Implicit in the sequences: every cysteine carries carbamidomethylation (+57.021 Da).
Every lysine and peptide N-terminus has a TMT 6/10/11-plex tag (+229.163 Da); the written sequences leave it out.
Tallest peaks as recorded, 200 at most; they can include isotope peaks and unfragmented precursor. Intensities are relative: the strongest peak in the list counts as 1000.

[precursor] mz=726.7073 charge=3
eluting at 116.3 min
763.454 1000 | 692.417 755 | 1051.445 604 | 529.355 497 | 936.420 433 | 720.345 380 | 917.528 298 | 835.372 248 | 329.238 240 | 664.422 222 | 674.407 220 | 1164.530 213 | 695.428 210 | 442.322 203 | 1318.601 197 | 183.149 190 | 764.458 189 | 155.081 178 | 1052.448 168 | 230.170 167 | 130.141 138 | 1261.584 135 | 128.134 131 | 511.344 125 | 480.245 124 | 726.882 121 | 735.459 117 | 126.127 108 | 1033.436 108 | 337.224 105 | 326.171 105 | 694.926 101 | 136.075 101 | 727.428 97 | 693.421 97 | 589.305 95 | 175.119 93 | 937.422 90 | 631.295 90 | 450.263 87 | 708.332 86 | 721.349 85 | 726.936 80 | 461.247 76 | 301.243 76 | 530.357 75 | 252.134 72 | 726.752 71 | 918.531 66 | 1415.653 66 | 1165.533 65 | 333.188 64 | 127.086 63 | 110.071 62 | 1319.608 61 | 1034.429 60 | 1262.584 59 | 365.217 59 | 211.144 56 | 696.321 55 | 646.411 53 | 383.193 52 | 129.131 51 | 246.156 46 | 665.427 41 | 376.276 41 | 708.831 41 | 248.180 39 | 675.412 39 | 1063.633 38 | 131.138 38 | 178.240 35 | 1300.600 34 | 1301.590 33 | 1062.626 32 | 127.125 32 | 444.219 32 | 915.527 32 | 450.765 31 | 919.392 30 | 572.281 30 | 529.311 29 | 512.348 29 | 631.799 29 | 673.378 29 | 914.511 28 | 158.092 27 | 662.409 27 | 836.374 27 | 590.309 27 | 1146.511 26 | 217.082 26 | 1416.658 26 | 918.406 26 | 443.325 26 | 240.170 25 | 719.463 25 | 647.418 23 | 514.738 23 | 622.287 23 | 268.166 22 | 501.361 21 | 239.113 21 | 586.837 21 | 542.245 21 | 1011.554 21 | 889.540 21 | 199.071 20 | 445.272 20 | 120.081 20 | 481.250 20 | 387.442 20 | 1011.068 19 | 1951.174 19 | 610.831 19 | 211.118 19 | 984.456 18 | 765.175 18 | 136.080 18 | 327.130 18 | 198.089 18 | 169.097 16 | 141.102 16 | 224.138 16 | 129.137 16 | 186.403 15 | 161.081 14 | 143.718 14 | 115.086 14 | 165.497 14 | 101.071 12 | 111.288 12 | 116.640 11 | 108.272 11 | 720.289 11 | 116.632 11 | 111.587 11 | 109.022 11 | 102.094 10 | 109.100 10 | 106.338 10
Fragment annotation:
175.119,y1
246.156,y2
333.188,y3
461.247,y4
589.305,y5
720.345,y6
835.372,y7
936.420,y8
1051.445,y9
1164.530,y10
1261.584,y11
631.295,y11^2
1318.601,y12
1415.653,y13
708.332,y13^2
329.238,b1
442.322,b2
529.355,b3
692.417,b4
763.454,b5
917.528,b7
158.092,y1-NH3
444.219,y4-NH3
572.281,y5-NH3
918.406,y8-H2O
919.392,y8-NH3
1033.436,y9-H2O
1146.511,y10-H2O
622.287,y11-H2O^2
1300.600,y12-H2O
511.344,b3-H2O
674.407,b4-H2O
301.243,a1
501.361,a3
664.422,a4
735.459,a5
127.086,internal-PG-CO
141.102,internal-AP-CO
155.081,internal-PG
169.097,internal-AP
183.149,internal-PL-CO
199.071,internal-DT-H2O
211.144,internal-PL
217.082,internal-DT
252.134,internal-PGP
268.166,internal-GPL
326.171,internal-PLD
365.217,internal-PGPL
383.193,internal-GPLD
480.245,internal-PGPLD
542.245,internal-PLDTD
101.071,immonium Q
136.075,immonium Y
230.170,tag ion
126.127,reporter
127.125,reporter
128.134,reporter
129.131,reporter
129.137,reporter
130.141,reporter
131.138,reporter
443.325,b2 isotope
481.250,internal-PGPLD isotope
512.348,b3-H2O isotope
530.357,b3 isotope
590.309,y5 isotope
631.799,y11^2 isotope
665.427,a4 isotope
675.412,b4-H2O isotope
693.421,b4 isotope
708.831,y13^2 isotope
721.349,y6 isotope
764.458,b5 isotope
836.374,y7 isotope
918.531,b7 isotope
937.422,y8 isotope
1052.448,y9 isotope
1165.533,y10 isotope
1262.584,y11 isotope
1319.608,y12 isotope
1416.658,y13 isotope
Best candidate: VLSYAPGPLDTDMQQSAR, probability 0.99
PTMs: only the fixed ones; Chemical formula: C91[13C]4H153N24[15N]O31S; Theoretical neutral mass: 2177.0990 Da; Error: +0.5 ppm; Explained intensity: 83%; Backbone bonds with an ion: 17 of 17; Taxon: Felis catus; Measured neutral mass: 2177.100 Da

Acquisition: The sample derives from Felis catus. Sample details: material: kidney medulla. Cleaved with trypsin. Measurements were performed with Orbitrap Fusion Lumos as the instrument.